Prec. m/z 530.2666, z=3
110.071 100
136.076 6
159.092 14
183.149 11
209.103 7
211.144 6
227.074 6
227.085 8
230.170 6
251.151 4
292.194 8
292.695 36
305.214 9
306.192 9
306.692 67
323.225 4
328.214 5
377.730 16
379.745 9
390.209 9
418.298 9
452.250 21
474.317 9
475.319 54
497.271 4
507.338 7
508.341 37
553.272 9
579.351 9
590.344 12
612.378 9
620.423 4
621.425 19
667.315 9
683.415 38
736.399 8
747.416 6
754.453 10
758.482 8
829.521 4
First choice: [+304.2071]-M[+15.9949]IGNWNYGTGR
Posterior probability: 90%
Modifications: a TMTpro tag on the N-terminus and oxidation on M1
Molecular formula: C63[13C]7H106N18[15N]2O20S
Mass error: -0.6 ppm
Bond coverage: 5 of 10
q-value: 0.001
Order taken from the database: I2-N4, G8-R11
Interpreted peaks: imm Y = 136.076, imm W = 159.092, cleaved tag = 305.214, y_4 = 390.209, b_1 = 452.250, y_5 = 553.272, y_6 = 667.315, b_4 = 736.399

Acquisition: The proteins were cleaved with trypsin. Instrument for these spectra: Orbitrap Exploris 480. Charge deconvolution was applied to those fragments whose charge was readable.